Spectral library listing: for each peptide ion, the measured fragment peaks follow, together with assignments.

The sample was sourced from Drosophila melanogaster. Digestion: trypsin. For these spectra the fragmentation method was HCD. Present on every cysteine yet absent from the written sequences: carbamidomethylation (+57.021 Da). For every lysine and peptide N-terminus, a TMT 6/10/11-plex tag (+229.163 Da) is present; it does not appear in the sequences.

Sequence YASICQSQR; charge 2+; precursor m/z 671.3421
110.0715|275
112.0873|92 = R-NH3 immonium
115.0869|83
116.0709|81
133.0433|125 = C(cam) immonium
136.0760|243 = Y immonium
147.1130|70
156.0769|75
158.0928|164 = y1-NH3
173.1499|106
175.1193|607 = y1
186.1532|95
188.1601|73
230.1704|1000 = intact tag
289.0970|69
326.1831|116
329.2390|70
343.2096|143
343.2549|68
359.2130|88
365.2393|77 = a1
376.2765|120
393.2340|105 = b1
430.2507|230
464.2730|70 = b2
530.3143|109
543.3353|220
546.3091|73
551.3041|181 = b3
558.3088|353
600.3575|178
643.3995|224
664.3884|140 = b4
773.4346|74
824.4193|100 = b5
949.4543|132 = y8
1112.5137|100
1183.5503|237
1184.5511|289
1186.5615|287
Reliability: 99%

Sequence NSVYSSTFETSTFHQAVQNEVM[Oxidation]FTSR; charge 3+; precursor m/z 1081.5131
110.0715|1000 = H immonium
120.0810|547 = F immonium
136.0760|120 = Y immonium
138.0552|164
175.1194|235 = y1
230.1702|307 = intact tag
266.1252|150 = int HQ
344.2139|152 = b1
431.2467|206 = b2
475.7448|201
530.3154|335 = b3
549.2791|126
560.2886|155
593.3040|118 = y5-CH4SO
692.3726|153 = y6-CH4SO
693.3782|380 = b4
780.4125|291 = b5
849.4326|129 = b6-H2O
867.4431|227 = b6
909.4328|150 = b14^2
917.9446|207
935.4606|144 = y8-CH4SO
950.4816|247 = b7-H2O
968.4904|404 = b7
973.4633|283 = b15^2
1008.9789|188 = b16^2
1063.5170|279 = y9-CH4SO
1097.5476|135 = b8-H2O
1115.5593|160 = b8
1162.5841|278 = y10-CH4SO
1233.6234|674 = y11-CH4SO
1244.6035|380 = b9
1297.6185|123 = y11
1344.6522|142
1361.6829|469 = y12-CH4SO
1432.6797|130 = b11
1498.7476|271 = y13-CH4SO
1515.7180|154 = b12-H2O
1533.7310|130 = b12
1680.7987|110 = b13
Reliability: 99%

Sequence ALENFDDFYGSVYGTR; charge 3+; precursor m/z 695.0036
110.0717|31
119.0495|30
120.0811|1000 = F immonium
136.0761|477 = Y immonium
158.0928|48 = y1-NH3
175.1194|121 = y1
221.0926|34 = int YG
226.1191|47
230.1704|85 = intact tag
235.1084|43 = int FD-CO
259.1406|34 = y2-NH3
263.1034|37 = int FD
273.2121|29 = a1
290.1143|30
301.2075|109 = b1
316.1625|32 = y3-NH3
333.1889|59 = y3
378.1300|29 = int FDD
386.2975|43 = a2
414.2926|179 = b2
479.2263|48 = y4-NH3
496.2527|120 = y4
515.3408|29 = a3
543.3361|208 = b3
595.3218|43 = y5
629.3840|35 = a4
657.3790|330 = b4
682.3537|73 = y6
721.3654|28 = y7-H2O
733.4471|40
739.3752|355 = y7
776.4529|36 = a5
804.4484|34 = b5
902.4393|220 = y8
919.4756|56 = b6
1017.4774|30 = b7-NH3
1034.5029|389 = b7
1049.5068|44 = y9
1164.5345|34 = y10
1181.5709|47 = b8
Reliability: 99%